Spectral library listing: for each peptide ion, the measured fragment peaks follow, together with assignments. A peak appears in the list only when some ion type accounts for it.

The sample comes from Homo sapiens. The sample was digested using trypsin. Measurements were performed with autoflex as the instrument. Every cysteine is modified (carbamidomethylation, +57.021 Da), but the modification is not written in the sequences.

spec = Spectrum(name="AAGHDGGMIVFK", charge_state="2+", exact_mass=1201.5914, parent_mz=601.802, peakList=[(294.181,496,"y2"),(309.166,156,"a4"),(337.157,141,"b4"),(381.147,162,"int AGHD"),(393.246,360,"y3"),(452.182,329,"b5"),(506.329,258,"y4"),(522.256,100,"y10-NH3^2"),(530.766,462,"y10^2"),(557.769,150,"y11-NH3^2"),(566.281,413,"y11^2"),(593.295,123,"parent-NH3^2"),(697.267,825,"b8"),(751.408,531,"y7"),(782.354,116,"a9"),(810.355,1000,"b9"),(848.433,114,"y8-H2O"),(866.438,910,"y8"),(909.420,840,"b10")])
Estimated probability: 99%

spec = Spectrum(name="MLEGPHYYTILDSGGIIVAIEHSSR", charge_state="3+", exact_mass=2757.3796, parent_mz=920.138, peakList=[(356.163,134,"b3-H2O"),(486.239,254,"y4"),(506.282,156,"y9^2"),(537.736,145,"b9-H2O^2"),(562.825,111,"y10^2"),(591.334,122,"y11^2"),(615.278,132,"y5"),(663.366,117,"y13^2"),(728.363,409,"y6"),(789.366,93,"b14^2"),(799.406,607,"y7"),(817.876,117,"b15^2"),(898.470,1000,"y8"),(991.422,113,"b8"),(994.536,104,"y9-NH3"),(1011.543,147,"y9"),(1205.581,117,"b10"),(1238.680,120,"y12")])
Estimated probability: 99%